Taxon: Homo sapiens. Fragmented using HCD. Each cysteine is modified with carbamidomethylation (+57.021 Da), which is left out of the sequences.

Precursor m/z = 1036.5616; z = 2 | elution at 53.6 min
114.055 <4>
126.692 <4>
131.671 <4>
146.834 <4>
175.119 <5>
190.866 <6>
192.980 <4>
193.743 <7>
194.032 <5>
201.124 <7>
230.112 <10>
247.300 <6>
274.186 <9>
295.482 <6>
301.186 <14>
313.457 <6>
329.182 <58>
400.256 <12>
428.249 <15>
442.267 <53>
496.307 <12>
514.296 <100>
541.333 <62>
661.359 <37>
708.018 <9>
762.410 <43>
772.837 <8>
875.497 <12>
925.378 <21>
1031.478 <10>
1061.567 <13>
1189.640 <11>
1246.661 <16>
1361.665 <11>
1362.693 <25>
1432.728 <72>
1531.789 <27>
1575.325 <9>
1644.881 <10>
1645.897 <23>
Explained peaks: 514.296: y5, 661.359: y6 +F, 762.410: y7 +T, 875.497: y8 +L, 1061.567: y9 +W, 1189.640: y11 +GA, 1246.661: y12 +G, 1361.665: y13 +D, 1432.728: y14 +A, 1531.789: y15 +V, 1644.881: y16 +L, 201.124: b2 +VT, 329.182: b4 +GA, 428.249: b5 +V, 541.333: b6 +L, 301.186: a4, 400.256: a5, 230.112: int TGA
Proposed sequence: VTGAVLVADGGAWLTFPNGVK (prob. 0.99)
Modifications: none
Elemental formula: C96H150N24O27
Monoisotopic mass: 2071.1102 Da
Intensity explained: 69%
Cleavages seen: 13 of 20
From protein: Peroxisomal 2,4-dienoyl-CoA reductase [(3E)-enoyl-CoA-producing] (DECR2, Q9NUI1)
Location: 260-280
Taxon: Homo sapiens
Precursor neutral mass: 2071.109 Da